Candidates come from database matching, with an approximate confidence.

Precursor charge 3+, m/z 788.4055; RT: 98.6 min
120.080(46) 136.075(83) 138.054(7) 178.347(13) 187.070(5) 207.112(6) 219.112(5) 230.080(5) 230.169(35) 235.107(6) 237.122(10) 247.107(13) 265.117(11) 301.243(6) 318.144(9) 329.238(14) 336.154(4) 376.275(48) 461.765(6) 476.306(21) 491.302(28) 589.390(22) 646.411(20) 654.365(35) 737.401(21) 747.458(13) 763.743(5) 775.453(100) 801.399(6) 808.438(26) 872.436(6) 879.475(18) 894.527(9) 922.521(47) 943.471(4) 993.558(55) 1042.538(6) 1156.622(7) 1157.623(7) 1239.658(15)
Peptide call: [TMT6plex]-VFIGEFAYTYAAM[Oxidation]YDK[TMT6plex]
Certainty: confident
Could also be: -
Monoisotopic mass: 2362.1961 Da | Precursor mass error: -0.6 ppm | Backbone bonds with an ion: 14 of 15 | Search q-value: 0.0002 | Organism: Homo sapiens | Residues whose order the peaks leave open: T9-Y10
Identified fragments: 376.28 -> y1; 491.30 -> y2; 654.37 -> y3; 801.40 -> y4; 872.44 -> y5; 943.47 -> y6; 329.24 -> b1; 476.31 -> b2; 589.39 -> b3; 646.41 -> b4; 775.45 -> b5; 922.52 -> b6; 993.56 -> b7; 1156.62 -> b8; 737.40 -> y4-CH4SO; 808.44 -> y5-CH4SO; 879.48 -> y6-CH4SO; 1042.54 -> y7-CH4SO; 1239.66 -> b9-H2O; 301.24 -> a1; 747.46 -> a5; 894.53 -> a6; 187.07 -> GE internal; 207.11 -> AY-CO internal; 219.11 -> FA internal; 235.11 -> AY internal; 237.12 -> YT-CO internal; 247.11 -> YT-H2O internal; 265.12 -> YT internal; 318.14 -> AYT-H2O internal; 336.15 -> AYT internal; 120.08 -> imm. F; 136.08 -> imm. Y; 230.17 -> intact tag; 1157.62 -> b8 13C

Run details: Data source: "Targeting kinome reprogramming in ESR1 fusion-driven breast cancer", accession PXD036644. The study's record names Homo sapiens and Mus musculus. Sample conditions: material: patient-derived xenograft tumor; clinical group: ER-positive breast cancer; fraction: 04. Cleavage enzyme: trypsin. How were the spectra acquired? On LTQ Orbitrap, using HCD.